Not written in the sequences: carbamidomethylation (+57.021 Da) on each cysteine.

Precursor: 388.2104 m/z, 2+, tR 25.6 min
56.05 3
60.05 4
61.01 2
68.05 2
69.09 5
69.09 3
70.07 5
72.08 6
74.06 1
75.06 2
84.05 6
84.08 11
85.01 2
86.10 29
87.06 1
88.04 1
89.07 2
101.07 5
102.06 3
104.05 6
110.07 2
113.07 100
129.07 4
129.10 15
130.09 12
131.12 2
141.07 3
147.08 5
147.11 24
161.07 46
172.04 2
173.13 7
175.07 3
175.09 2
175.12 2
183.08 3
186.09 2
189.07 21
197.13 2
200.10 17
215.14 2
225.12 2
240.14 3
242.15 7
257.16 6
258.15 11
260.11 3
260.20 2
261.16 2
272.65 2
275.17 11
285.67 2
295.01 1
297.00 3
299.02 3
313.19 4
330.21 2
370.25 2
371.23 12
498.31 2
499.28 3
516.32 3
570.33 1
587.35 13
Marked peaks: 84.05: Imm-Q-NH3, 84.08: Imm-K-NH3, 86.10: Imm-L/I, 101.07: Imm-Q, 104.05: Imm-M, 129.10: y1-H2O, 130.09: y1-NH3, 147.11: y1, 161.07: a2, 189.07: b2, 200.10: int(AQ), 242.15: int(QI), 257.16: y2-H2O, 258.15: y2-NH3, 260.11: b3, 275.17: y2, 285.67: y5-NH3 2+, 313.19: int(AQI), 370.25: y3-H2O, 371.23: y3-NH3, 498.31: y4-H2O, 499.28: y4-NH3, 516.32: y4, 570.33: y5-NH3, 587.35: y5
First choice: GMAQIQK (85%)
Matched intensity: 57% | Backbone bonds with an ion: 4 of 6 | Observed mass: 774.406 Da | Residues the ladder does not order: G1-M2, Q4-I5

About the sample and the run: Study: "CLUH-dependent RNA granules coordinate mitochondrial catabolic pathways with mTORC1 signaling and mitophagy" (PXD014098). The sample was taken from Mus musculus. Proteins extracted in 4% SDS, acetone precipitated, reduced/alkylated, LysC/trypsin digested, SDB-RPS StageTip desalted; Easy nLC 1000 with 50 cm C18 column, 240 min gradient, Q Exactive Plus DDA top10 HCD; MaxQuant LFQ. Conditions of this sample: material: primary hepatocytes; genotype: liver-specific Cluh knockout. Proteins were cut into peptides with trypsin. Fragmentation: HCD.